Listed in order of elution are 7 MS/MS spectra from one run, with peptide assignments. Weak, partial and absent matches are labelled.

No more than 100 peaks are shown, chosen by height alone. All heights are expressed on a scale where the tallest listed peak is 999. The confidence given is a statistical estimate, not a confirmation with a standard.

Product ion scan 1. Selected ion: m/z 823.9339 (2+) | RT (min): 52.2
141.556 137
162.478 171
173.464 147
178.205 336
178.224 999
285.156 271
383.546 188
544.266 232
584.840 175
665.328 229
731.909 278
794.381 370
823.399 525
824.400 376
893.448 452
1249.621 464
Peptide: ANVLNK(gg)VEYAQQR (90%)
Chemical formula: C70H115N23O23
Error: -0.2 ppm
From protein: Transmembrane protein 9B (TMEM9B, Q9NQ34)
Species: Homo sapiens
Explained peaks:
- 665.328: y5
- 794.381: y6
- 893.448: y7
- 1249.621: y9
- 285.156: b3

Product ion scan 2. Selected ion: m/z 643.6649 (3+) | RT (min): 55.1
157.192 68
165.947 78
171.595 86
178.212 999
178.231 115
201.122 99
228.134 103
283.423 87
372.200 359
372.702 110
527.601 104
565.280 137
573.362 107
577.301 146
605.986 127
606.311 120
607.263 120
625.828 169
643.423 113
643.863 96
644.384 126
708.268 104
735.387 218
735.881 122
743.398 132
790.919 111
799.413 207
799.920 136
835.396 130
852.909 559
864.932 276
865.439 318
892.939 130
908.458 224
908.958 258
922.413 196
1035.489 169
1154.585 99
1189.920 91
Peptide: LSMQQK(gg)QLDWRPER (90%)
Chemical formula: C82H133N27O25S
Error: +2.2 ppm
From protein: 17S U2 SnRNP complex component HTATSF1 (HTATSF1, O43719)
Species: Homo sapiens
Explained peaks:
- 743.398: y5
- 372.200: y5^2
- 735.387: y10^2
- 799.413: y11^2
- 864.932: y12^2
- 908.458: y13^2
- 201.122: b2
- 372.702: y5^2 isotope
- 799.920: y11^2 isotope
- 865.439: y12^2 isotope
- 908.958: y13^2 isotope

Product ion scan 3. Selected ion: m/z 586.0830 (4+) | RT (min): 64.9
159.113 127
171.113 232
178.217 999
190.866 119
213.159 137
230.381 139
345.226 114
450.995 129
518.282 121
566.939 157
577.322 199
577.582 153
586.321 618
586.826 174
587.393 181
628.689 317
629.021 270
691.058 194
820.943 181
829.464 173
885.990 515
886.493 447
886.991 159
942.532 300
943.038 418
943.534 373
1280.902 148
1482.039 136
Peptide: GLTSVINQKLKDDEVAQLK(gg)K (35%); else GLTSVINQKLKDDEVAQLKK(gg) (10%); else GLTSVINQK(gg)LKDDEVAQLKK (5%)
Explained peaks under the best match:
- 885.990: y14^2
- 942.532: y15^2
- 628.689: y15^3
- 171.113: b2
- 820.943: b15^2
- 629.021: y15^3 isotope
- 886.493: y14^2 isotope
- 886.991: y14^2 2nd isotope
- 943.038: y15^2 isotope
- 943.534: y15^2 2nd isotope

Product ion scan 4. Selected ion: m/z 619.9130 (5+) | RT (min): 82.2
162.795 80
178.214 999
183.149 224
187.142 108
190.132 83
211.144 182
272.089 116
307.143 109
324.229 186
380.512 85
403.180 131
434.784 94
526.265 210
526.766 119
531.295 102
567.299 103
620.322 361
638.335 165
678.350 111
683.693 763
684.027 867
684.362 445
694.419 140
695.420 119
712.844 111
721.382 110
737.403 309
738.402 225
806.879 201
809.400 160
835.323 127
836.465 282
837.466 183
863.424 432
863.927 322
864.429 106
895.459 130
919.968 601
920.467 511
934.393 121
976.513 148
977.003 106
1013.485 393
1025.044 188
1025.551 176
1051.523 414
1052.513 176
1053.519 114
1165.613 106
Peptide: AC(cam)DSVTSNVLPLLLEQFHK(gg)HSQSSQR (90%)
Chemical formula: C131H211N41O44S
Error: +1.0 ppm
From protein: MMS19 nucleotide excision repair protein homolog (MMS19, Q96T76)
Species: Homo sapiens
Explained peaks:
- 806.879: y12^2
- 863.424: y13^2
- 919.968: y14^2
- 976.513: y15^2
- 1025.044: y16^2
- 683.693: y16^3
- 721.382: y17^3
- 835.323: b8
- 934.393: b9
- 324.229: internal LPL
- 403.180: internal DSVT
- 684.027: y16^3 isotope
- 684.362: y16^3 2nd isotope
- 863.927: y13^2 isotope
- 864.429: y13^2 2nd isotope
- 920.467: y14^2 isotope
- 1025.551: y16^2 isotope

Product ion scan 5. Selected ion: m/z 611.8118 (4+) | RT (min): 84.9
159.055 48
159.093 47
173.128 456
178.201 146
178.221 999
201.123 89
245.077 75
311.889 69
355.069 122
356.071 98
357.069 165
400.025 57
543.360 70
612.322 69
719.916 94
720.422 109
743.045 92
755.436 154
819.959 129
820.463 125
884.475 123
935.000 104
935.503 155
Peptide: SIEDMTEEAFQK(gg)HIQALAIR (90%)
Chemical formula: C105H170N30O35S
Error: +0.6 ppm
From protein: Insulin-degrading enzyme (IDE, P14735)
Species: Homo sapiens
Explained peaks:
- 543.360: y5
- 719.916: y11^2
- 755.436: y12^2
- 819.959: y13^2
- 884.475: y14^2
- 935.000: y15^2
- 201.123: b2
- 173.128: a2
- 720.422: y11^2 isotope
- 820.463: y13^2 isotope
- 935.503: y15^2 isotope

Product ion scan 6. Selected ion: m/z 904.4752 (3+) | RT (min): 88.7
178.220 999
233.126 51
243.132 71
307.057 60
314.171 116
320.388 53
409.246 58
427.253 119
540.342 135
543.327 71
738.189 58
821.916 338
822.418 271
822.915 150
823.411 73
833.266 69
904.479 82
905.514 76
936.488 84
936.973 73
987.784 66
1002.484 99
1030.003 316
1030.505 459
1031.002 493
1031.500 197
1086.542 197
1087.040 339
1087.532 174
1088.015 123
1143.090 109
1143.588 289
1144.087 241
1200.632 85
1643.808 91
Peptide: ELAILLGMLDPAEK(gg)DEKGMPVTAR (65%); else ELAILLGMLDPAEKDEK(gg)GMPVTAR (25%)
From protein: Peroxiredoxin-6 (PRDX6, P30041)
Species: Homo sapiens
Explained peaks under the best match:
- 543.327: y5
- 821.916: y14^2
- 1030.003: y18^2
- 1086.542: y19^2
- 1143.090: y20^2
- 243.132: b2
- 314.171: b3
- 427.253: b4
- 540.342: b5
- 409.246: b4-H2O
- 904.479: precursor^3
- 822.418: y14^2 isotope
- 822.915: y14^2 2nd isotope
- 823.411: y14^2 3rd isotope
- 1030.505: y18^2 isotope
- 1031.002: y18^2 2nd isotope
- 1031.500: y18^2 3rd isotope
- 1087.040: y19^2 isotope
- 1087.532: y19^2 2nd isotope
- 1143.588: y20^2 isotope
- 1144.087: y20^2 2nd isotope

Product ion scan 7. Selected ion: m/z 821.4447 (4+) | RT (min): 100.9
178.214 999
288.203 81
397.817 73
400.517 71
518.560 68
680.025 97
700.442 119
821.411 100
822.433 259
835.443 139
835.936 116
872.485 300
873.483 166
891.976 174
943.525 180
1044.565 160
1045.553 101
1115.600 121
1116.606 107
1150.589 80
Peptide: KAAIISAEGDSK(gg)AAELIANSLATAGDGLIELR (55%); else K(gg)AAIISAEGDSKAAELIANSLATAGDGLIELR (35%)
From protein: Prohibitin 1 (PHB1, P35232)
Species: Homo sapiens
Explained peaks under the best match:
- 288.203: y2
- 700.442: y6
- 872.485: y8
- 943.525: y9
- 1044.565: y10
- 1115.600: y11
- 835.443: b16^2
- 891.976: b17^2
- 873.483: y8 isotope
- 1116.606: y11 isotope

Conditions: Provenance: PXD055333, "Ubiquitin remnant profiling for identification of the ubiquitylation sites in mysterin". Origin (species): Homo sapiens. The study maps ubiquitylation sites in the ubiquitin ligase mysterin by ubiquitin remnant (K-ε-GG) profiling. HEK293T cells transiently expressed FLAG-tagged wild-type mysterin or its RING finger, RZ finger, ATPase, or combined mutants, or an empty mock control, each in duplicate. Sample conditions: strain: HEK293T; material: cells; genotype: mysterin RZ finger mutant (H4509A) overexpression; extract: K-ε-GG ubiquitin remnant peptide enrichment. The enzyme used for digestion was trypsin. The spectra come from Orbitrap Fusion Lumos, and fragmentation was by HCD.